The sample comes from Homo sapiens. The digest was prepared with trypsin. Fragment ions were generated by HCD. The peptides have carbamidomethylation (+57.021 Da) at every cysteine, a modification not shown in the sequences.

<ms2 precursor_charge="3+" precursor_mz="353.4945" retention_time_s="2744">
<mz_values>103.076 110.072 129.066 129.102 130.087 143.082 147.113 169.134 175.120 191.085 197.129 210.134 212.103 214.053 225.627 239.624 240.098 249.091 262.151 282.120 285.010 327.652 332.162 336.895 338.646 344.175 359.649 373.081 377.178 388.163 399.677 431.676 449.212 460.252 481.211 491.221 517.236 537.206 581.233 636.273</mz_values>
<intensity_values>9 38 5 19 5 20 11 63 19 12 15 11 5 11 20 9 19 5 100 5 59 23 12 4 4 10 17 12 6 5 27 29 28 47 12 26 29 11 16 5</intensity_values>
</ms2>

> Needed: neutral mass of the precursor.
Mass (neutral) 1057.462 Da, computed as (m/z − 1.00728) × 3.

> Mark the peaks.
175.120 (y1) | 262.151 (y2) | 377.178 (y3) | 581.233 (y5) | 359.649 (y6(2+)) | 388.163 (y7(2+)) | 431.676 (y8(2+)) | 481.211 (y9(2+)) | 197.129 (b2) | 239.624 (b5(2+)) | 517.236 (y5-CH4SO) | 282.120 (y5-H2O(2+)) | 327.652 (y6-CH4SO(2+)) | 399.677 (y8-CH4SO(2+)) | 449.212 (y9-CH4SO(2+)) | 169.134 (a2) | 332.162 (precursor-CH4SO(3+)) | 110.072 (imm H)

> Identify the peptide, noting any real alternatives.
PVSGHGM(+15.99)DSR 99%

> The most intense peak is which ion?
You are looking at y2 at m/z 262.151, which corresponds to the last 2 residues (SR), charge 1+.

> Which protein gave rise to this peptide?
Dual specificity mitogen-activated protein kinase kinase 2 (MAP2K2, P36507), residues 304 to 313.

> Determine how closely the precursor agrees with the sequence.
From the calculated m/z, 353.4943, an error of +0.5 ppm follows.

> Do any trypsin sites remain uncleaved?
None.